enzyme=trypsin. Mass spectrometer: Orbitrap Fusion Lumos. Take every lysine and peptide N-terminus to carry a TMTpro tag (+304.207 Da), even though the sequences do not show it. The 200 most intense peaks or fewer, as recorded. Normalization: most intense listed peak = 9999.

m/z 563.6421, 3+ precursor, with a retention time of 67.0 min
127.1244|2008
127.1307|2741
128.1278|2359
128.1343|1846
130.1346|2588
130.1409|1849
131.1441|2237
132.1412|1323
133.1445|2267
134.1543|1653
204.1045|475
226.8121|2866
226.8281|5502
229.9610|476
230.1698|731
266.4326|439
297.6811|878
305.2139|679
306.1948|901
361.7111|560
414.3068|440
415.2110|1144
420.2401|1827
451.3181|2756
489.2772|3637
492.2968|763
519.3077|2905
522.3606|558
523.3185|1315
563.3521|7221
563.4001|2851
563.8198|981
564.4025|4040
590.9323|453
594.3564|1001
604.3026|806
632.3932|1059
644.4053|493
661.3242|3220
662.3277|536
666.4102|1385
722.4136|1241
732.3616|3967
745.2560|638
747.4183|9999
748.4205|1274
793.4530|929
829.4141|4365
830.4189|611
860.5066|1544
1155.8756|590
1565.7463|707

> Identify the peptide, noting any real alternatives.
DVLDLPAGN[Deamidated]GVSAR (0.99)

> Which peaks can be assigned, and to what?
b4+ at 747.4183, y9+ at 829.4141, y8+ at 732.3616, y5+ at 489.2772, y7+ at 661.3242, b2+ at 519.3077, reporter at 127.1307, reporter at 130.1346, reporter at 128.1278, reporter at 133.1445, reporter at 131.1441, reporter at 127.1244, reporter at 130.1409, reporter at 128.1343, b1+ at 420.2401, reporter at 134.1543, b5+ at 860.5066, reporter at 132.1412, b4+ M+1 at 748.4205, y9++ at 415.2110, b3+ at 632.3932, y6+ at 604.3026, intact tag at 305.2139, y9+ M+1 at 830.4189, y7+ M+1 at 662.3277

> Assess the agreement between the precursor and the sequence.
A theoretical m/z of 563.6428 puts the error at -1.2 ppm.

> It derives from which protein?
Putative methyltransferase (Bd1701, Q6MMD4), residues 28 to 41.

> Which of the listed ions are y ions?
y5, y6, y7, y8 and y9.